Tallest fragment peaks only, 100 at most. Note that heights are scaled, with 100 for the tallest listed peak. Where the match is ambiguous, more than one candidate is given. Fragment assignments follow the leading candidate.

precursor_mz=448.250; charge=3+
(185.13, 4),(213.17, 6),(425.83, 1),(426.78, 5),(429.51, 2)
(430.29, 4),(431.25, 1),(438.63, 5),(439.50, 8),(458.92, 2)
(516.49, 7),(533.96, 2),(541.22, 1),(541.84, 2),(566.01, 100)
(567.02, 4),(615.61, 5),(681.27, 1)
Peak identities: {"516.49": "y9(2+)", "566.01": "y10(2+) +V", "615.61": "y11(2+) +V", "213.17": "b2 +LV", "185.13": "a2"}
Candidate sequences:
#1 LVVDQEAADKVR, fairly confident, 90%
Formula: C57H99N17O20
Monoisotopic mass: 1341.7252 Da
Intensity explained: 76%
Bond coverage: 3 of 11
Observed mass: 1341.728 Da
Stretches of unproven order: D4-R12

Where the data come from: Taxon: Magallana gigas. Sample conditions: material: gill mitochondria. Protease for the digest: trypsin. Fragmented using CID. Low-resolution MS/MS; allow 0.5 m/z on fragment masses.